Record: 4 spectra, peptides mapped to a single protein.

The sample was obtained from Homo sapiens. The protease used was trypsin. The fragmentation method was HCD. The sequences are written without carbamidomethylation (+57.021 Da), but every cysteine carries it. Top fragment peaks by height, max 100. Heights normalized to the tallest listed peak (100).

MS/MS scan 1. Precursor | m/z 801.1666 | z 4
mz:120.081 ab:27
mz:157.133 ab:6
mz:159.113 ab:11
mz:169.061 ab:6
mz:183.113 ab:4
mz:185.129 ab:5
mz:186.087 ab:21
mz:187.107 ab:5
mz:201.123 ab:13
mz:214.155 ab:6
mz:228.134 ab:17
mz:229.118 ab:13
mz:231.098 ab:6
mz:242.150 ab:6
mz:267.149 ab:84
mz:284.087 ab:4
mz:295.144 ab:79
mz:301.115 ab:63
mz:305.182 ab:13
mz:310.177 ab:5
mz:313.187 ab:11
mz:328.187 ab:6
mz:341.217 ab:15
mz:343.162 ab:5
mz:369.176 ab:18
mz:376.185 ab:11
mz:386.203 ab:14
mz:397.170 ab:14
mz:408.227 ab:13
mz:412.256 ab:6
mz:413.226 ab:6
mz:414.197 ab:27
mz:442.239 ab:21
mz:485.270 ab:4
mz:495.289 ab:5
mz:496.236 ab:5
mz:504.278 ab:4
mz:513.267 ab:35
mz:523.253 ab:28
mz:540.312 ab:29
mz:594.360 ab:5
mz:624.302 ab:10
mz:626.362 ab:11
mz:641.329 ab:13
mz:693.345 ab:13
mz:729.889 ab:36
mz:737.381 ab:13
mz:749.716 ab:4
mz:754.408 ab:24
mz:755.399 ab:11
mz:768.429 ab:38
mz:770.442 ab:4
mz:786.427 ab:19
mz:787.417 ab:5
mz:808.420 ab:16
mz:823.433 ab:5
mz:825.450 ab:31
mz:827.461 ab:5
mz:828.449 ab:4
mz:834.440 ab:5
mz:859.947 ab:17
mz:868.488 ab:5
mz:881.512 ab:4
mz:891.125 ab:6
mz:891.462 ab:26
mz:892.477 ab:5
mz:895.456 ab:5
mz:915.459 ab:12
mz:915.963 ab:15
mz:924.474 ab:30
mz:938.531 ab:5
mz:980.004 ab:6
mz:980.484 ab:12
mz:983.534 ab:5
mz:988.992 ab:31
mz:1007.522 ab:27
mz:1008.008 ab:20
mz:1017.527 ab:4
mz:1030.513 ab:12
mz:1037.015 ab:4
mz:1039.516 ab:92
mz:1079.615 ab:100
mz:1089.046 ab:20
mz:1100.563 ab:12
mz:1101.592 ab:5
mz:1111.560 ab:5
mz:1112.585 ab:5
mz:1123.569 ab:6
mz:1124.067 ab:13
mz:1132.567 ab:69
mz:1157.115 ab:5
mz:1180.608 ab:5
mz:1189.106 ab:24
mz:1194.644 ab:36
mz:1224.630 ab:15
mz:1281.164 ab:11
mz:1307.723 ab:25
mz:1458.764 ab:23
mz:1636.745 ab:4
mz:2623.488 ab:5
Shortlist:
  ANDLVQLAISVTEEM[+15.9949]LPIHQDELLAHTGK | 98%
Assigned peaks: y3 at 305.182, y4 at 442.239, y6 at 626.362, y8 at 868.488, y13 at 1458.764, y13++ at 729.889, y14++ at 786.427, y15++ at 859.947, y16++ at 924.474, y17++ at 988.992, y18++ at 1039.516, y18+++ at 693.345, y19++ at 1089.046, y20++ at 1132.567, y21++ at 1189.106, y22++ at 1224.630, y23++ at 1281.164, b2 at 186.087, b3 at 301.115, b4 at 414.197, b5 at 513.267, b6 at 641.329, b7 at 754.408, b8 at 825.450, b9 at 938.531, y2-NH3 at 187.107, y16-CH4SO++ at 892.477, y16-H2O++ at 915.459, y16-NH3++ at 915.963, y17-NH3++ at 980.484, y18-CH4SO++ at 1007.522, y18-H2O++ at 1030.513, y20-CH4SO++ at 1100.563, y20-H2O++ at 1123.569, y21-CH4SO++ at 1157.115, b2-NH3 at 169.061, b3-NH3 at 284.087, b4-NH3 at 397.170, b5-NH3 at 496.236, b6-NH3 at 624.302, b7-NH3 at 737.381, b8-NH3 at 808.420, a4 at 386.203, a5 at 485.270, int(LA-CO) at 157.133, int(IS-H2O) at 183.113, int(LA) at 185.129, int(IS) at 201.123, int(QL-CO) at 214.155, int(VQ) at 228.134, int(DL) at 229.118, int(TE) at 231.098, int(QL) at 242.150, int(QLA) at 313.187, int(DLV) at 328.187, int(LVQ) at 341.217, int(NDL) at 343.162, int(VQLA) at 412.256, y20-H2O++ isotope at 1124.067

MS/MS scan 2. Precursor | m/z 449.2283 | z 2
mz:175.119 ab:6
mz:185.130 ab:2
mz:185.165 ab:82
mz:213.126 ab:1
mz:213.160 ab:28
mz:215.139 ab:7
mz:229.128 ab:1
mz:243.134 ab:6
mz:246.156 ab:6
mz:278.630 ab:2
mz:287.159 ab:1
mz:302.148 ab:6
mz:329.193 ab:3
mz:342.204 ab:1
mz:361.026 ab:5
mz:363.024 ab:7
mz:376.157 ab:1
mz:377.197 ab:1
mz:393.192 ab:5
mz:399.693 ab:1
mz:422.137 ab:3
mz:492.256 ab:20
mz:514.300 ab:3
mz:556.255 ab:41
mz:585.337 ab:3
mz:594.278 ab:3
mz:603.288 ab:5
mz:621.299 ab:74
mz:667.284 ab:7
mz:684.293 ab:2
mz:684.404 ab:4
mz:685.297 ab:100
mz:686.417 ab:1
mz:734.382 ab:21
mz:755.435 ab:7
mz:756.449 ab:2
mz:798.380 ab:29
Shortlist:
  VLEYM[+15.9949]AR | 99%
Assigned peaks: y1 at 175.119, y2 at 246.156, y3 at 393.192, y4 at 556.255, y4++ at 278.630, y5 at 685.297, y6 at 798.380, y6++ at 399.693, b2 at 213.160, b3 at 342.204, y2-NH3 at 229.128, y3-CH4SO at 329.193, y4-CH4SO at 492.256, y5-CH4SO at 621.299, y5-H2O at 667.284, y6-CH4SO at 734.382, a2 at 185.165, int(LE-CO) at 215.139, int(LE) at 243.134

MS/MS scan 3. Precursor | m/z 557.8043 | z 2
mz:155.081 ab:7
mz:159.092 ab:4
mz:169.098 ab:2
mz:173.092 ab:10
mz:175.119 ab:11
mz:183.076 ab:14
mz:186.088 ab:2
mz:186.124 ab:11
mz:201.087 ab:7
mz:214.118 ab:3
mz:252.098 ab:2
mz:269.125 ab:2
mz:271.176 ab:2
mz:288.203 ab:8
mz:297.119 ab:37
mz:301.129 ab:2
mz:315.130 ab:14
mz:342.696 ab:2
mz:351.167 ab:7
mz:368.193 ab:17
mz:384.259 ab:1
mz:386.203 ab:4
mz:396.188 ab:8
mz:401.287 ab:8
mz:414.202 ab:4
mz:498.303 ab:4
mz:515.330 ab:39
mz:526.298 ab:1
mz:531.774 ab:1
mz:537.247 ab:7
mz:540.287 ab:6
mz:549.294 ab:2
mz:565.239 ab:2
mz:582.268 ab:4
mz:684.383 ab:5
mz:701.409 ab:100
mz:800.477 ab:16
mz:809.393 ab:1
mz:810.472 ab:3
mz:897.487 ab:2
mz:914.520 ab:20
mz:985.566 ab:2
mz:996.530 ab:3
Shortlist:
  EANVWNLLR | 99%
Assigned peaks: y1 at 175.119, y2 at 288.203, y3 at 401.287, y4 at 515.330, y5 at 701.409, y6 at 800.477, y7 at 914.520, y8 at 985.566, b2 at 201.087, b3 at 315.130, b4 at 414.202, y2-NH3 at 271.176, y3-NH3 at 384.259, y4-NH3 at 498.303, y5-NH3 at 684.383, y5-NH3++ at 342.696, y7-NH3 at 897.487, b2-H2O at 183.076, b3-H2O at 297.119, b4-H2O at 396.188, b5-H2O at 582.268, b7-H2O at 809.393, a2 at 173.092, a4 at 386.203, parent-NH3++ at 549.294, int(AN) at 186.088, int(NV-CO) at 186.124, int(NV) at 214.118, int(WN) at 301.129, W immonium at 159.092

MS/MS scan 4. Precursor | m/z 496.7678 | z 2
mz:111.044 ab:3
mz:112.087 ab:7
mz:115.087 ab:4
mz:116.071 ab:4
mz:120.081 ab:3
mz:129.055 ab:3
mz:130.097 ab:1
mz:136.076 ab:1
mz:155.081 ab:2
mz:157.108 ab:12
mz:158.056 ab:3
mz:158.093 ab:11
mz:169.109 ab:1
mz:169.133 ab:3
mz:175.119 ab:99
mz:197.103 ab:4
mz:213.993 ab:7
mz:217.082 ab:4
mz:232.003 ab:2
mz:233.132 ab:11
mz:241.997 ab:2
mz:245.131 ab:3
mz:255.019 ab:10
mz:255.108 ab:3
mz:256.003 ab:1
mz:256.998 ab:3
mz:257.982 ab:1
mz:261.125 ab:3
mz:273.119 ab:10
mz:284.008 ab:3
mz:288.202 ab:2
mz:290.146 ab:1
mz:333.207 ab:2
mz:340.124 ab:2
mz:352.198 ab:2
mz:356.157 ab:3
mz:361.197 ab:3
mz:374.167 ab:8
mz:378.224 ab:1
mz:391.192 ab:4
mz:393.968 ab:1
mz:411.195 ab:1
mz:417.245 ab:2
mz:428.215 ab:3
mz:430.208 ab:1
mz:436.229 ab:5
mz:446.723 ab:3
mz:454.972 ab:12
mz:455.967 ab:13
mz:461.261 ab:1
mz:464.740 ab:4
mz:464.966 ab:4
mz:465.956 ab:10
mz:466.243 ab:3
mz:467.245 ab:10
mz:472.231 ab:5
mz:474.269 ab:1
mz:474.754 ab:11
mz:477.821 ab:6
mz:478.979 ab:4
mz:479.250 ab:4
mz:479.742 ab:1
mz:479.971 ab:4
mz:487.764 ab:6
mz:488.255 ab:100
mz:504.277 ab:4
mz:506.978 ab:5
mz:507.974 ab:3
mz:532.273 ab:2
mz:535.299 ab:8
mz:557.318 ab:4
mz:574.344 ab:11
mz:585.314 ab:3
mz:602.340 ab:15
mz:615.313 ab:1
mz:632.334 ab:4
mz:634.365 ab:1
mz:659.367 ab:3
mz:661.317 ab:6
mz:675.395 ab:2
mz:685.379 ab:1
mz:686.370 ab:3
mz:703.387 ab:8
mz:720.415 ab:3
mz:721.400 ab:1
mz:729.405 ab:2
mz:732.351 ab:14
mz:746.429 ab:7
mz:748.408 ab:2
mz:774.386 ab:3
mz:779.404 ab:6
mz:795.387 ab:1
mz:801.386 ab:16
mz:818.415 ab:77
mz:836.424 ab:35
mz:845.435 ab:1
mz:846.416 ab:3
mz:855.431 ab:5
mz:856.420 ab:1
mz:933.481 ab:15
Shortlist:
  RGFQITDR | 99%
Assigned peaks: y1 at 175.119, y2 at 290.146, y3 at 391.192, y4 at 504.277, y5 at 632.334, y6 at 779.404, y7 at 836.424, b3 at 361.197, b4++ at 245.131, b5 at 602.340, b6 at 703.387, b6++ at 352.198, b7 at 818.415, y1-H2O at 157.108, y1-NH3 at 158.093, y2-NH3 at 273.119, y3-NH3 at 374.167, y5-NH3 at 615.313, b2-NH3 at 197.103, b4-NH3 at 472.231, b5-NH3 at 585.314, b6-H2O at 685.379, b7-NH3 at 801.386, a5 at 574.344, a6 at 675.395, parent-H2O++ at 487.764, parent-NH3++ at 488.255, int(TD) at 217.082, R-NH3 immonium at 112.087, F immonium at 120.081

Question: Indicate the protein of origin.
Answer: Melanoma-associated antigen E2 (MAGEE2, Q8TD90).

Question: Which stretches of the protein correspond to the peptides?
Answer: RGFQITDR (160-167), ANDLVQLAISVTEEMLPIHQDELLAHTGK (315-343), EANVWNLLR (420-428), VLEYMAR (480-486).

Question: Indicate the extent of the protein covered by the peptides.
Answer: Sequence coverage: 53/523 residues, 10%.